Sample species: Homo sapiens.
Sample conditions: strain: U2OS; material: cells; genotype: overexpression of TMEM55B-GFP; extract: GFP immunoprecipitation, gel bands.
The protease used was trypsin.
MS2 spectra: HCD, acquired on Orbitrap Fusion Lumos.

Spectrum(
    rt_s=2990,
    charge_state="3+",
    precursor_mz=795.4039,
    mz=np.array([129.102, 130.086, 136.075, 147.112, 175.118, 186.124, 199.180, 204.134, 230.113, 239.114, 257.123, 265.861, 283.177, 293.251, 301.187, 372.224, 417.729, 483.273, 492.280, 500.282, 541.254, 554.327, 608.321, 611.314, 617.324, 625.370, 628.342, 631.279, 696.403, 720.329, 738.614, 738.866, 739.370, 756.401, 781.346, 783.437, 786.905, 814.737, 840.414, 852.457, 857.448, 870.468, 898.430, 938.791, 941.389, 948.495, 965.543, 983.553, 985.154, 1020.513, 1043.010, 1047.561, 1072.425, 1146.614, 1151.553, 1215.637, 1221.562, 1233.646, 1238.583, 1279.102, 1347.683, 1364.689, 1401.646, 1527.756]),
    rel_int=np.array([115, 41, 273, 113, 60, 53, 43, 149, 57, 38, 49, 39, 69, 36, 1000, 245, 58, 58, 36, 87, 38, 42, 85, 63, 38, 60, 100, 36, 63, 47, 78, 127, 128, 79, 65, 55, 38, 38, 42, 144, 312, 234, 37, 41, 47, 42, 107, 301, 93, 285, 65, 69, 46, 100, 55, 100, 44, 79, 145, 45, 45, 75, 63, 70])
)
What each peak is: 147.112 -> y1 +K; 204.134 -> y2 +G; 301.187 -> y3 +P; 372.224 -> y4 +A; 500.282 -> y5 +Q; 628.342 -> y6 +Q; 756.401 -> y7 +Q; 857.448 -> y8 +T; 1020.513 -> y9 +Y; 1151.553 -> y10 +M; 1238.583 -> y11 +S; 1401.646 -> y12 +Y; 554.327 -> b5; 625.370 -> b6 +A; 696.403 -> b7 +A; 783.437 -> b8 +S; 870.468 -> b9 +S; 983.553 -> b10 +I; 492.280 -> b10^2+; 1146.614 -> b11 +Y; 1233.646 -> b12 +S; 617.324 -> b12^2+; 1364.689 -> b13 +M; 1527.756 -> b14 +Y; 129.102 -> y1-H2O; 130.086 -> y1-NH3; 186.124 -> y2-H2O; 283.177 -> y3-H2O; 611.314 -> y6-NH3; 739.370 -> y7-NH3; 840.414 -> y8-NH3; 1221.562 -> y11-NH3; 852.457 -> b9-H2O; 965.543 -> b10-H2O; 483.273 -> b10-H2O^2+; 1215.637 -> b12-H2O; 608.321 -> b12-H2O^2+; 230.113 -> int QT; 257.123 -> int QQ; 136.075 -> immonium Y
Candidate sequences:
- KPQTVAASSIYSMYTQQQAPGK (confidence 99%)
Modified residues: none
Chemical formula: C104H166N28O34S
Mass error: +2.4 ppm
Share of listed intensity explained: 80%
Protein match: Apoptosis-stimulating of p53 protein 2 (TP53BP2, Q13625)
Protein positions: 600-621
Observed mass: 2383.190 Da
Residues the ladder does not order: K1-V5